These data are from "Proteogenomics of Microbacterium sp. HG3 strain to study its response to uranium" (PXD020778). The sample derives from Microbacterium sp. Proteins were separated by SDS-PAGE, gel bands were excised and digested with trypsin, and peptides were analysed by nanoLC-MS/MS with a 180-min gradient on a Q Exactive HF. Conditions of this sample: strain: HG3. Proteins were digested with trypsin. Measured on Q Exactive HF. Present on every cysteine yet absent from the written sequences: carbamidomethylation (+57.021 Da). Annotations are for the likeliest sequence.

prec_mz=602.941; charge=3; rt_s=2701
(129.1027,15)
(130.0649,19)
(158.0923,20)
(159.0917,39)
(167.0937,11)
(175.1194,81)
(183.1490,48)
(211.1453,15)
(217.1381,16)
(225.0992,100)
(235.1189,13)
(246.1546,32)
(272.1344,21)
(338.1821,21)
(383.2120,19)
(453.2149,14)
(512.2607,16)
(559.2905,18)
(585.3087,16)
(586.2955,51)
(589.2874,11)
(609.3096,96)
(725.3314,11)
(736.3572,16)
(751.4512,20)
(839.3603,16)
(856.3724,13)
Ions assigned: 175.1194 (y1 +R), 246.1546 (y2 +A), 383.2120 (y3 +H), 512.2607 (y4 +E), 609.3096 (y5 +P), 839.3603 (y7 +DD), 225.0992 (b2 +SH), 338.1821 (b3 +L), 453.2149 (b4 +D), 158.0923 (y1-NH3), 159.0917 (W immonium)
Best hit: SHLDWSELDDPEHAR
Certainty: secure
Modifications: none
Elemental formula: C77H111N23O28
Calculated monoisotopic mass: 1805.7969 Da
Matched intensity: 59%
Backbone bonds with an ion: 9 of 14
Measured neutral mass: 1805.801 Da
Order not fixed by the main ion series: S1-H2, W5-L8